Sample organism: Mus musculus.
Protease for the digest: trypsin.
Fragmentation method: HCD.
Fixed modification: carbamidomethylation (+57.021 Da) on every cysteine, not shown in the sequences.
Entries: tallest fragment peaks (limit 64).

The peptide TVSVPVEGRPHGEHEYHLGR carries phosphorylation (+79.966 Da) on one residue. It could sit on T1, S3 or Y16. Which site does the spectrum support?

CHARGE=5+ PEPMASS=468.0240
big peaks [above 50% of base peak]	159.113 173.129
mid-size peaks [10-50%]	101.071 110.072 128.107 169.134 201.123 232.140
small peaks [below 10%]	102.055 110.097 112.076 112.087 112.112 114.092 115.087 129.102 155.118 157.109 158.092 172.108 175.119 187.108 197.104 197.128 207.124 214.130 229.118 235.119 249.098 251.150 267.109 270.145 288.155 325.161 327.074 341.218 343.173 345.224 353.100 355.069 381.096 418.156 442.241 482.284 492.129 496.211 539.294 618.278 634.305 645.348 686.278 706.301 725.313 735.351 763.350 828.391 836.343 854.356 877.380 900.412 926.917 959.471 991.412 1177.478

Compatible with y7++ at 496.211, y5 at 725.313 and y6 at 854.356: Y16. Not compatible: S3. Y16, not T1, is consistent with b2 at 201.123, y5 at 725.313 and y6 at 854.356. With the modification at Y16, the peptide reads TVSVPVEGRPHGEHEY[+79.9663]HLGR.

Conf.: very high
Peak labels:
y1: 175.119
y2: 232.140
y3: 345.224
y4: 482.284
y5: 725.313
y6: 854.356
y7: 991.412
y7++: 496.211
y9: 1177.478
y11++: 706.301
y14++: 877.380
y15++: 926.917
y15+++: 618.278
b2: 201.123
b3: 288.155
y1-H2O: 157.109
y1-NH3: 158.092
y2-H2O: 214.130
y6-H2O: 836.343
b3-H2O: 270.145
a2: 173.129
internal VS-CO: 159.113
internal VP-CO: 169.134
internal VS: 187.108
internal VP: 197.128
internal PH-CO: 207.124
internal VE: 229.118
internal PH: 235.119
internal EH-H2O: 249.098
internal HL: 251.150
internal EH: 267.109
internal EGR-H2O: 325.161
internal EGR: 343.173
internal Y[+79.9663]H-CO: 353.100
internal Y[+79.9663]H: 381.096
internal VEGR: 442.241
internal PVEGR: 539.294
E immonium: 102.055
H immonium: 110.072
R-NH3 immonium: 112.087